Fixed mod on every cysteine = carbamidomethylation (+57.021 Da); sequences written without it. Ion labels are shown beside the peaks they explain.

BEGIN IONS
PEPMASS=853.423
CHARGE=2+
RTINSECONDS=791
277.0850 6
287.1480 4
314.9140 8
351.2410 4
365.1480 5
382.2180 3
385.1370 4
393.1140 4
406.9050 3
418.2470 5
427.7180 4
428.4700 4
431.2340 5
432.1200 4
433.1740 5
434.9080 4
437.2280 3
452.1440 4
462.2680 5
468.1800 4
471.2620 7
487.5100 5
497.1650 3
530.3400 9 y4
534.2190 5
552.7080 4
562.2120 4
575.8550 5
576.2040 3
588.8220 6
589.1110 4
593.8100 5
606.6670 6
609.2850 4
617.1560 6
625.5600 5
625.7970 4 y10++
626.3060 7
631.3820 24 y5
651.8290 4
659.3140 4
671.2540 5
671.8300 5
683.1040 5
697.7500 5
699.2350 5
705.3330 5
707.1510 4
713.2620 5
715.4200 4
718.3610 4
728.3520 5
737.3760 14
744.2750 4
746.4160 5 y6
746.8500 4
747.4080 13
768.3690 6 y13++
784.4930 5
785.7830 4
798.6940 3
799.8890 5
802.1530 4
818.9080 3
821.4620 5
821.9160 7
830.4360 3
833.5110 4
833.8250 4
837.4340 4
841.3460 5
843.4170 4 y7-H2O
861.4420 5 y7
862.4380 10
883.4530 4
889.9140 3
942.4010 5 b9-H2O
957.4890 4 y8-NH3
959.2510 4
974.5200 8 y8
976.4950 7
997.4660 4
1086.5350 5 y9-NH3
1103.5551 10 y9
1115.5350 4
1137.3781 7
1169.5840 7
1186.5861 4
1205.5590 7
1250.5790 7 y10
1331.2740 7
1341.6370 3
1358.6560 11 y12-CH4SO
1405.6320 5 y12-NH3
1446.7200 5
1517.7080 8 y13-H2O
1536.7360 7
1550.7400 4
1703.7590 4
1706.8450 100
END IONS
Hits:
1. AVLGDM[Oxidation]ELDDTLNKR 99%
Matched intensity: 19%
Bonds covered: 8 of 14
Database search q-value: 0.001
From protein: Bifunctional short chain isoprenyl diphosphate synthase (ids, Q9HSA8)
Position in protein: 144-158
Protein's organism: Halobacterium salinarum
Neutral mass: 1704.831 Da
Residues whose order the peaks leave open: A1-V2, L3-D5, L12-R15

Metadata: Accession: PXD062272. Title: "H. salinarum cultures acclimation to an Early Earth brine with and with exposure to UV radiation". Sampled organism(s): Halobacterium salinarum NRC-1. The peptides come from proteins digested with trypsin. For these measurements the instrument was maXis.